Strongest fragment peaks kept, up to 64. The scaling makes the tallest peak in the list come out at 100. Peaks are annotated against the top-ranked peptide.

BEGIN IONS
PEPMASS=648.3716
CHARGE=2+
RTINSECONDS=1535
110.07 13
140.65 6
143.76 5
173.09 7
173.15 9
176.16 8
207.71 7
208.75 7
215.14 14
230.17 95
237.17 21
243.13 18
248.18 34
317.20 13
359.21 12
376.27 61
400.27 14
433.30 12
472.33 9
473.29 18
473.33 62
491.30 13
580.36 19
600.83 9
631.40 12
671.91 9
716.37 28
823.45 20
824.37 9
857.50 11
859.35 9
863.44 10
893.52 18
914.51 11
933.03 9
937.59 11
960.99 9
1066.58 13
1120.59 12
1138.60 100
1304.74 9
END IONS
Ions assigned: 230.17: whole tag; 376.27: y1; 716.37: b5; 823.45: y6; 580.36: y3; 473.29: b2; 433.30: y2; 863.44: b6
Peptide: K[TMT6plex]DGADFGK[TMT6plex] 50%; [TMT6plex]-KDGADFGK[TMT6plex] 5%; anything else 45%
Observed mass: 1294.729 Da

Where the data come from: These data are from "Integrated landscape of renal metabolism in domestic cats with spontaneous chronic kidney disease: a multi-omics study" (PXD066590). The sample was taken from Felis catus. Experimental condition: material: kidney cortex. Proteolysis was carried out with trypsin. MS/MS acquired on Orbitrap Fusion Lumos.